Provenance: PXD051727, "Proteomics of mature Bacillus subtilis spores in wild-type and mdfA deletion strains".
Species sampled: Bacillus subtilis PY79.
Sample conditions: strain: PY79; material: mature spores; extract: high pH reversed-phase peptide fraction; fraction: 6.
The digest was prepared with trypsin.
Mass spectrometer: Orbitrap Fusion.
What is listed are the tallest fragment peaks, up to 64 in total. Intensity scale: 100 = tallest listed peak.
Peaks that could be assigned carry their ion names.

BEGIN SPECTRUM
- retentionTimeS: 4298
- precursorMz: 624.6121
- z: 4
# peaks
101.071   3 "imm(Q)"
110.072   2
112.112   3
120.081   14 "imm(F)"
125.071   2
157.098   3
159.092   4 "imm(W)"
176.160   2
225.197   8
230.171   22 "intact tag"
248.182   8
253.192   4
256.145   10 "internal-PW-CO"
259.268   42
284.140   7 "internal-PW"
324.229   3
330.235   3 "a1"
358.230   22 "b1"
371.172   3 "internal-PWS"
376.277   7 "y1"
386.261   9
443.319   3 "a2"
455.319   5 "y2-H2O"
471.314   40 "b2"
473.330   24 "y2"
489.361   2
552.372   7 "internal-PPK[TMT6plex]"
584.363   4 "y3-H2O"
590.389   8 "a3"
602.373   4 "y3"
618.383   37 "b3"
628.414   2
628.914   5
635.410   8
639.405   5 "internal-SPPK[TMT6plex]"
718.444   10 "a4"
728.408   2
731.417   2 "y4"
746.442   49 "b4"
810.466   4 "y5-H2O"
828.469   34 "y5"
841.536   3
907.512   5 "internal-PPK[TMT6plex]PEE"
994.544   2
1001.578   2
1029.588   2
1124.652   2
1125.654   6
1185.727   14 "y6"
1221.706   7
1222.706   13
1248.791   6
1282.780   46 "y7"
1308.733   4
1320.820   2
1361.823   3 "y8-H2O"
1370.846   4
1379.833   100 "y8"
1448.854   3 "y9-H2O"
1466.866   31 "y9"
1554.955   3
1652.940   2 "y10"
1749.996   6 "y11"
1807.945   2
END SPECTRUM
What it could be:
#1 [TMT6plex]-QLFQPWSPPK[TMT6plex]PEEPK[TMT6plex] (prob. 99%)
Elemental formula: C110[13C]12H186N23[15N]3O29
Theoretical neutral mass: 2494.4193 Da
Error: +0.0 ppm
Cleavages seen: 14 of 14
Organism: Bacillus subtilis